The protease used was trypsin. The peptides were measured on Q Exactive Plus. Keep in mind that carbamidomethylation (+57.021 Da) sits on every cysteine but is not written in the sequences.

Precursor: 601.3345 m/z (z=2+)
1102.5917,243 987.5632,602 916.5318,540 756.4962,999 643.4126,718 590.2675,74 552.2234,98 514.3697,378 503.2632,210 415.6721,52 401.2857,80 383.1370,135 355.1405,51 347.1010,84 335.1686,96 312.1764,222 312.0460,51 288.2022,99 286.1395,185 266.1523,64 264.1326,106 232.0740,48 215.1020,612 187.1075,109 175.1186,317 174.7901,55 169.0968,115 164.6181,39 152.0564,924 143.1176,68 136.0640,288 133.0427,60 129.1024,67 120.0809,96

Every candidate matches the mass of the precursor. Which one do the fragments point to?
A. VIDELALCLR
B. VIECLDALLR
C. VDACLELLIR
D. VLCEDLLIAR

C fits best.

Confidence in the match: 99%
Assignments: 133.0427 (imm C(cam)); 175.1186 (y1); 187.1075 (a2); 215.1020 (b2); 232.0740 (int AC); 286.1395 (b3); 288.2022 (y2); 347.1010 (int DAC); 401.2857 (y3); 514.3697 (y4); 643.4126 (y5); 756.4962 (y6); 916.5318 (y7); 987.5632 (y8); 1102.5917 (y9)